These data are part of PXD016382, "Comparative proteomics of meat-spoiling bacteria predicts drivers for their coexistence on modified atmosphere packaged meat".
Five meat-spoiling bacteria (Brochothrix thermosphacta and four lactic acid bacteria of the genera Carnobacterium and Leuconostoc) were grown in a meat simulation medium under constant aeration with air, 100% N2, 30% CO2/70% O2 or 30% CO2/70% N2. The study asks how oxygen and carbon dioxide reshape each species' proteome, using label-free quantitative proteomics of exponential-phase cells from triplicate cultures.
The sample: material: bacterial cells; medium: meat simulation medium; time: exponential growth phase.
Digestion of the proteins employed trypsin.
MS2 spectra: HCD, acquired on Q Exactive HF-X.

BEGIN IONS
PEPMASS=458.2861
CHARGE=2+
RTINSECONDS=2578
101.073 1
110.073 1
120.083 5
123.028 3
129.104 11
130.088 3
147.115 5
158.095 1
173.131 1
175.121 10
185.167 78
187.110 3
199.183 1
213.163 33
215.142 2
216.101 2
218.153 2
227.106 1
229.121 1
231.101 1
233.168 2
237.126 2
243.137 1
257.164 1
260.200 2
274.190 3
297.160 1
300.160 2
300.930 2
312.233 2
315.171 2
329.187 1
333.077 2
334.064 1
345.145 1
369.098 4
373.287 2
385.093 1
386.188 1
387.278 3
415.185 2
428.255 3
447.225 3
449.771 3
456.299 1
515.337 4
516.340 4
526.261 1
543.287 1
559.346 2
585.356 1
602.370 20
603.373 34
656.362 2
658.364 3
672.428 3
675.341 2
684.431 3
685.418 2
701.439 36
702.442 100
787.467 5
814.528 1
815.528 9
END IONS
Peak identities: y1+ +K 147.115, y2+ +L 260.200, y3+ +I 373.287, y5+ +AD 559.346, y6+ +I 672.428, y7+ +D 787.467, b4+ 428.255, b5+ +D 543.287, b6+ +I 656.362, y1-H2O+ 129.104, y1-NH3+ 130.088, b2-NH3+ 227.106, b5-NH3+ 526.261, precursor-NH3++ 449.771
Candidate peptides: {"KDIADILK": 0.90}
Modifications: none
Chemical formula: C41H74N10O13
Calculated monoisotopic mass: 914.5437 Da
Mass error: +15.2 ppm
Bonds covered: 7 of 7
Protein match: Small ribosomal subunit protein uS8 (rpsH, A0AAW9K143)
Position in protein: 34-41
Organism: Carnobacterium maltaromaticum